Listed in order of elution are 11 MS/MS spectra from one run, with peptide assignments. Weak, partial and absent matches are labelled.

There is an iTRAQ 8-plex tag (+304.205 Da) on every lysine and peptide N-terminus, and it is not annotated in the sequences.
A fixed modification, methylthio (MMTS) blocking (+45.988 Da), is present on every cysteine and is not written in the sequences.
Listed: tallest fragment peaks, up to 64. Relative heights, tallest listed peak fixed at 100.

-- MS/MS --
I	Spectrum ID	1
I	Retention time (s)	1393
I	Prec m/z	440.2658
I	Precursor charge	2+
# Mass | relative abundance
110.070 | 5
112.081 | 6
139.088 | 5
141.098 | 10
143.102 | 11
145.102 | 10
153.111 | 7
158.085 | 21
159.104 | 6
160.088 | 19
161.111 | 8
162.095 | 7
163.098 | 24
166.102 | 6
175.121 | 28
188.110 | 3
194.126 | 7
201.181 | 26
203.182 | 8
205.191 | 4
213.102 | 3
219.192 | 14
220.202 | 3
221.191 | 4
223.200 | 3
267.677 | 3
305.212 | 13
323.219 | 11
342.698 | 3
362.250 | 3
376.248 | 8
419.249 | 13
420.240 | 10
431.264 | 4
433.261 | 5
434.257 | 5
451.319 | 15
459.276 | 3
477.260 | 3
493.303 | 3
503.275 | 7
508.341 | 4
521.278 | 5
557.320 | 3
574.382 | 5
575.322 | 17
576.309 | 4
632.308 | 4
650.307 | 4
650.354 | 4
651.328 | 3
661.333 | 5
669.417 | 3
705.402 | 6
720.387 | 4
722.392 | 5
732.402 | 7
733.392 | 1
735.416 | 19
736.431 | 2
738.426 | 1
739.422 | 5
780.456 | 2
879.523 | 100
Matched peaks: no assignments
Top hit: no reliable match

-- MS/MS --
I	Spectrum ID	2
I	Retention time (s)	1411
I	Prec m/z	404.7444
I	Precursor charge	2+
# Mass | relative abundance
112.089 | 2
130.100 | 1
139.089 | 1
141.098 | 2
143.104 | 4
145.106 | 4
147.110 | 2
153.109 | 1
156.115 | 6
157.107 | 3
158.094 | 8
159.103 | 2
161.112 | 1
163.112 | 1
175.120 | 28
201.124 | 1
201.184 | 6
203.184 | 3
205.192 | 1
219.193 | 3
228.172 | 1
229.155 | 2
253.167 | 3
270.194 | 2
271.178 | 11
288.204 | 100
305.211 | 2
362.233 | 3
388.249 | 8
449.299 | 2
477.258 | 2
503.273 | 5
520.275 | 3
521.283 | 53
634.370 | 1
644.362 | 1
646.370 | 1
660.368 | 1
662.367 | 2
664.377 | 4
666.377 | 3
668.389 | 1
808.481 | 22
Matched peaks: no assignments
Top hit: no reliable match

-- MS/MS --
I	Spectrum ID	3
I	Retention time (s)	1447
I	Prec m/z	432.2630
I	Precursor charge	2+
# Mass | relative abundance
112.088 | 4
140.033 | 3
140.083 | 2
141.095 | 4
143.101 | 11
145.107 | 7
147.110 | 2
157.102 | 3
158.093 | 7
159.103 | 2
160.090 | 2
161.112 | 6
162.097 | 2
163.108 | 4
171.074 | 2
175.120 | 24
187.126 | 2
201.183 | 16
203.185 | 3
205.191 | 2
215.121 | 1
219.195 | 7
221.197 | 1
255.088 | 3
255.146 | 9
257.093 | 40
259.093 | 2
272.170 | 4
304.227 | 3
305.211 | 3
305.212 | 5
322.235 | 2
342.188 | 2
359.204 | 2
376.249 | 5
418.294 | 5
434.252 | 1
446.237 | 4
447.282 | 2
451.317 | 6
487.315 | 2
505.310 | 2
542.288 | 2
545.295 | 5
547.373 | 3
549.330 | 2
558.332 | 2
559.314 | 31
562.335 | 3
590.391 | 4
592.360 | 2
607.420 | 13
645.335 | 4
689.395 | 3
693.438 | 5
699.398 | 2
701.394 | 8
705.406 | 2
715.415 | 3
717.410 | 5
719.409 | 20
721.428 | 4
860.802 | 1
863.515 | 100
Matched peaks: no assignments
Top hit: no reliable match

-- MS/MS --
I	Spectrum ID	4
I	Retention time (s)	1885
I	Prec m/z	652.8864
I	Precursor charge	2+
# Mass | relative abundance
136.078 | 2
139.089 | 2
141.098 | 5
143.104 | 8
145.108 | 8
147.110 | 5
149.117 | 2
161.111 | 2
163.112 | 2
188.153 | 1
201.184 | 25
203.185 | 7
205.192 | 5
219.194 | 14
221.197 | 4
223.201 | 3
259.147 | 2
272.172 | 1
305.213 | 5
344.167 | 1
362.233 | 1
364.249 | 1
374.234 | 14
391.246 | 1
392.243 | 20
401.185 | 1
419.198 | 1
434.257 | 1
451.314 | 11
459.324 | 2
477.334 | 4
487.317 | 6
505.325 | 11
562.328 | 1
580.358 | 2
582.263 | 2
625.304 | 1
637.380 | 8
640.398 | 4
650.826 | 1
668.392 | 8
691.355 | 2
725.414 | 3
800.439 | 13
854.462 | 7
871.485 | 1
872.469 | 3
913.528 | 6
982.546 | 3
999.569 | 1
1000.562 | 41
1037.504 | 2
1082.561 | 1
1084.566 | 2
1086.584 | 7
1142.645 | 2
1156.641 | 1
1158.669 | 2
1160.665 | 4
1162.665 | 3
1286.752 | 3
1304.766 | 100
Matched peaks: no assignments
Top hit: no peptide assigned

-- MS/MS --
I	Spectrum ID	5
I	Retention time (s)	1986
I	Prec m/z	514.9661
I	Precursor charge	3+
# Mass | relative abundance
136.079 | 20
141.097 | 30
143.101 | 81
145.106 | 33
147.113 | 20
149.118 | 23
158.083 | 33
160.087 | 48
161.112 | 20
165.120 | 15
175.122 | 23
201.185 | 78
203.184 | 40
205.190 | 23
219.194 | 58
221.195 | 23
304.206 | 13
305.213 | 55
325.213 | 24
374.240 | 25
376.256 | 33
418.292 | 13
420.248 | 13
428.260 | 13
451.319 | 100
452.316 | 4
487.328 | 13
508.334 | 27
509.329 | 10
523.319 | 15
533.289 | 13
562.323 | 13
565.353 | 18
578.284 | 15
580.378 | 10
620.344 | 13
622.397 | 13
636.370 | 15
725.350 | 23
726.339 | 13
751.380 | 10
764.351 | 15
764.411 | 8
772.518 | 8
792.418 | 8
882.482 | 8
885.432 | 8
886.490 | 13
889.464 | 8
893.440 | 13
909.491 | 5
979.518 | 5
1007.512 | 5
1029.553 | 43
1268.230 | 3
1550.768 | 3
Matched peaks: no assignments
Top hit: no confident match

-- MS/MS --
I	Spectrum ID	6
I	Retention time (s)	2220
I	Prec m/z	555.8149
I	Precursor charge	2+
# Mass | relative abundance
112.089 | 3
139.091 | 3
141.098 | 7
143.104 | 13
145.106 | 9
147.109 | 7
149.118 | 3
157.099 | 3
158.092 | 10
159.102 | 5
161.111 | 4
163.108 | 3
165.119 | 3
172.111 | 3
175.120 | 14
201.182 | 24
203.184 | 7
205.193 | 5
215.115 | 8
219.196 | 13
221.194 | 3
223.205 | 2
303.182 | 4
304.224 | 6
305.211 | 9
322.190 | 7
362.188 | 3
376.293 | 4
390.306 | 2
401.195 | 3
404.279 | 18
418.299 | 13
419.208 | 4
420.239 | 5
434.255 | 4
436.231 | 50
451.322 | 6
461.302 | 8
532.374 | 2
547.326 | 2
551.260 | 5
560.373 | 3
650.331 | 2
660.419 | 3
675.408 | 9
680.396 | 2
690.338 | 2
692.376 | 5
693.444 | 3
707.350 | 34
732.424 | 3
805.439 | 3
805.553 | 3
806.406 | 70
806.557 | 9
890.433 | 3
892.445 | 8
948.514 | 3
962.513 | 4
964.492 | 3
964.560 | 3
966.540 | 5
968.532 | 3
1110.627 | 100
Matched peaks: no assignments
Top hit: no peptide assigned

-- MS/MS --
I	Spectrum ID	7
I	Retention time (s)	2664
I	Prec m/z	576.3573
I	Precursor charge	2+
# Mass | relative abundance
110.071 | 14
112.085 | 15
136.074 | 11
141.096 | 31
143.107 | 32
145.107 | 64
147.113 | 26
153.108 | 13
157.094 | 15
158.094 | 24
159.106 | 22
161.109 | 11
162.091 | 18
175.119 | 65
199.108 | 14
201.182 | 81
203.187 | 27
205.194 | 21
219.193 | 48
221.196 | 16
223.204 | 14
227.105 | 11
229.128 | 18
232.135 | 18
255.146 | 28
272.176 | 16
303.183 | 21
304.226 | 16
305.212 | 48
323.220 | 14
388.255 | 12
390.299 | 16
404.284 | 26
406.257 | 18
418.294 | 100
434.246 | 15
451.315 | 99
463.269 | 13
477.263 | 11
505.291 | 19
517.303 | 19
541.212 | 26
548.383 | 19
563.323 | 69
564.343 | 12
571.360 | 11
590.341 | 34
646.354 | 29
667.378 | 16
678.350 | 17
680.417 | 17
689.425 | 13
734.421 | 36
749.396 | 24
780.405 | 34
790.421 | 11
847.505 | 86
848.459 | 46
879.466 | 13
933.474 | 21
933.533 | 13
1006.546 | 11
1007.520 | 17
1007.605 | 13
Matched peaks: 175.119 (y1), 272.176 (y2), 571.360 (y5), 734.421 (y6), 418.294 (b1), 158.094 (y1-17), 255.146 (y2-17), 390.299 (a1), 136.074 (immonium Y), 305.212 (tag ion)
Top hit: LYTVVPR [0.45]; or anything else [0.55]

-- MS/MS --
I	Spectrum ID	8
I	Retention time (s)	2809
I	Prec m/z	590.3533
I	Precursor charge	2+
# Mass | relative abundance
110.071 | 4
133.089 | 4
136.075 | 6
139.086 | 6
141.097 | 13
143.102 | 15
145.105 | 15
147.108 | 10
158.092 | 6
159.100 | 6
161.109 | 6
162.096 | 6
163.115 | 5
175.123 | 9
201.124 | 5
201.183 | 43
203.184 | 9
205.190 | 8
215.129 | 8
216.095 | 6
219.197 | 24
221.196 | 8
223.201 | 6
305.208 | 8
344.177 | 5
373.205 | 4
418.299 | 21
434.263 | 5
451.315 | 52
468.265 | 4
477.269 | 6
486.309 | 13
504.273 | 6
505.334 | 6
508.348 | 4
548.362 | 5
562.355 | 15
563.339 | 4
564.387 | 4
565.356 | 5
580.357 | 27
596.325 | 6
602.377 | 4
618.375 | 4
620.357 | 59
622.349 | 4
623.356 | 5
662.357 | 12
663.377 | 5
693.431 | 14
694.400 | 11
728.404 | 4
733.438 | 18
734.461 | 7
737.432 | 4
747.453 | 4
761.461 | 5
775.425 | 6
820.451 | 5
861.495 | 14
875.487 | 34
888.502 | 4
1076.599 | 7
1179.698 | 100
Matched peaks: no assignments
Top hit: no peptide assigned

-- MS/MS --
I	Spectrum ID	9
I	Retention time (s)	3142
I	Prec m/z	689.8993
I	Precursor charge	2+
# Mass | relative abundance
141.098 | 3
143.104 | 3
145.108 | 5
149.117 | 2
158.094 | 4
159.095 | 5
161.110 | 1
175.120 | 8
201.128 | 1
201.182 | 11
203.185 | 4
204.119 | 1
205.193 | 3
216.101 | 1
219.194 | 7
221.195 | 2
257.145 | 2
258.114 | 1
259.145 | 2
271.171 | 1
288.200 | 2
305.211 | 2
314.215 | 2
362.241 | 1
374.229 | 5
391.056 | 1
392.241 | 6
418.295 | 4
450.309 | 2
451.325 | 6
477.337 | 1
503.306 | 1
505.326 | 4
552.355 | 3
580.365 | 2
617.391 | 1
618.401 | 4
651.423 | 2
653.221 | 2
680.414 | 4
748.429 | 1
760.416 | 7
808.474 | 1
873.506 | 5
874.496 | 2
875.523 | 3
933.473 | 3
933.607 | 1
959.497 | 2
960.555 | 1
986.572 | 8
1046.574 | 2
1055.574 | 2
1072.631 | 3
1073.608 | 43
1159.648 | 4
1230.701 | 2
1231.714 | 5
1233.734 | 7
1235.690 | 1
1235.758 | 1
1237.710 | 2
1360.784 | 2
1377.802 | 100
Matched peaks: no assignments
Top hit: not identified

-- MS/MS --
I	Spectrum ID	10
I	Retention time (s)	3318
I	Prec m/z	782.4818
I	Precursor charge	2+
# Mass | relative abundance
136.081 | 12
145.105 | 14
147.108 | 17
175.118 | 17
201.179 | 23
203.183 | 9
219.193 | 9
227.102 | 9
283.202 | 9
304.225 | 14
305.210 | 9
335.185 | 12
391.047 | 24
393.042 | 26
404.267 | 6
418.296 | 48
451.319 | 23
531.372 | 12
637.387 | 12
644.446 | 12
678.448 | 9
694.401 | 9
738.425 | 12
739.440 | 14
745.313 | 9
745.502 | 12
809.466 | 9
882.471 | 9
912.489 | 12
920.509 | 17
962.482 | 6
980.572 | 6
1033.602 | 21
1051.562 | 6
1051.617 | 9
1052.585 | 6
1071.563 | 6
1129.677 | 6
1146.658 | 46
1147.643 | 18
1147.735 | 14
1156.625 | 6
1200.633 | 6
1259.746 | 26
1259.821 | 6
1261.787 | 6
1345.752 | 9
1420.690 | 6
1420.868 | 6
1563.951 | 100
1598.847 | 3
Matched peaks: no assignments
Top hit: not identified

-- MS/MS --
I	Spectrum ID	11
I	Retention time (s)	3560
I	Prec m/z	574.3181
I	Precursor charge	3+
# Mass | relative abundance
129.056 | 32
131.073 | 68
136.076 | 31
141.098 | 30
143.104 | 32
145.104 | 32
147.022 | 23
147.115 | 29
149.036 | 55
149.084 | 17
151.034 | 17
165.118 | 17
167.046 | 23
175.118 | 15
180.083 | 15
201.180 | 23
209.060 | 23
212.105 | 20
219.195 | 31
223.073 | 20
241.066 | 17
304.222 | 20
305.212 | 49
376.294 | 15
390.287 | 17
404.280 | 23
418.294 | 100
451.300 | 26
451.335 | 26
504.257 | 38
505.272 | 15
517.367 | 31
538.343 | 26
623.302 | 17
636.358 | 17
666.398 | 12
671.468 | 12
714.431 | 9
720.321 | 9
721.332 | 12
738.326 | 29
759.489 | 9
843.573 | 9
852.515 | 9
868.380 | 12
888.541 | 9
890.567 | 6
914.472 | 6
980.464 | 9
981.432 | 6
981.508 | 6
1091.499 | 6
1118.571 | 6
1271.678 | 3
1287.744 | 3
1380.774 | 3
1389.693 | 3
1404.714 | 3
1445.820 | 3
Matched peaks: 175.118 (y1), 504.257 (y4), 1091.499 (y9), 404.280 (b1), 517.367 (b2), 759.489 (b4), 888.541 (b5), 305.212 (tag ion)
Top hit: VLLEELTDPTMR [0.90]
Precursor mass error: -3.4 ppm | Bond coverage: 7 of 11 | From protein: Ankyrin repeat and SAM domain-containing protein 1A (ANKS1A, Q92625)

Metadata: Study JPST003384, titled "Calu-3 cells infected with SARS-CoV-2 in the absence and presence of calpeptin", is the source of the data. The sample was prepared from Homo sapiens. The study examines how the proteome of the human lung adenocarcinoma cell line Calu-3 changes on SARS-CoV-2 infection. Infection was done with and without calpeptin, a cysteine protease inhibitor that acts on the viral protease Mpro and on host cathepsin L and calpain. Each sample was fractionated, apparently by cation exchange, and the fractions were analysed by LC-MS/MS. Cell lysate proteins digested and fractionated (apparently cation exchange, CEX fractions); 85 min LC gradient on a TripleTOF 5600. Cleavage enzyme: trypsin. Instrument = TripleTOF 5600.